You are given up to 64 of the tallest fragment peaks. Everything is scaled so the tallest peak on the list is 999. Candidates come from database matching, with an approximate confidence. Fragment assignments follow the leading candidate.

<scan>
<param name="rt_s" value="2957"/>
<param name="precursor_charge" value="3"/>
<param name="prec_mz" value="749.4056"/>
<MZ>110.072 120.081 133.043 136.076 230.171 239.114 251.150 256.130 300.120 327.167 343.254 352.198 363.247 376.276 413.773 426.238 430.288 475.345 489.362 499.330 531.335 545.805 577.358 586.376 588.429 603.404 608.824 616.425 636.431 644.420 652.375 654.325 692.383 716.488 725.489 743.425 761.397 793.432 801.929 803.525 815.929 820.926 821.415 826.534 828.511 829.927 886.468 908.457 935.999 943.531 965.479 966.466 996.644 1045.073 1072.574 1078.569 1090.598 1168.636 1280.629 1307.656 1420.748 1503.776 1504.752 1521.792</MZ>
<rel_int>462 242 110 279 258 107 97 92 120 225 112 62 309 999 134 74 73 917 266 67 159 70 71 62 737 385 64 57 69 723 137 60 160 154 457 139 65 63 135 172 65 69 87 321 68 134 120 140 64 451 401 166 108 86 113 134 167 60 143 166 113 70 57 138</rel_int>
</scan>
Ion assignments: [(376.276, "y1 +K(tmt)"), (489.362, "y2 +I"), (603.404, "y3 +N"), (716.488, "y4 +L"), (803.525, "y5 +S"), (1168.636, "y8 +SDY"), (577.358, "b3 +(tmt)-FSI"), (692.383, "b4 +D"), (793.432, "b5 +T"), (908.457, "b6 +N(deam)"), (965.479, "b7 +G"), (1078.569, "b8 +I"), (1280.629, "b10 +SD"), (586.376, "y3-NH3"), (120.081, "immonium F"), (136.076, "immonium Y"), (230.171, "intact tag")]
Potential peptides: {"(tmt)-FSIDTN(deam)GISDYSLNIK(tmt)": 0.99}
Mods: a TMT 6/10/11-plex tag on the N-terminus, deamidation on N6 and a TMT 6/10/11-plex tag on K16
Calculated monoisotopic mass: 2245.1884 Da
Matched intensity: 32%
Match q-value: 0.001
From protein: Alpha-1-inhibitor 3 (A1i3, P14046)
Taxon: Rattus norvegicus
Neutral mass: 2245.195 Da

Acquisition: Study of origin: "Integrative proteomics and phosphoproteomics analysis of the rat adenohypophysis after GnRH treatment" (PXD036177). The analysed material came from Rattus norvegicus. Sample details: material: adenohypophysis; multiplexed conditions: negative control and GnRH (gonadorelin) treated. Digestion of the proteins employed trypsin. Instrument and fragmentation method: Q Exactive HF, HCD.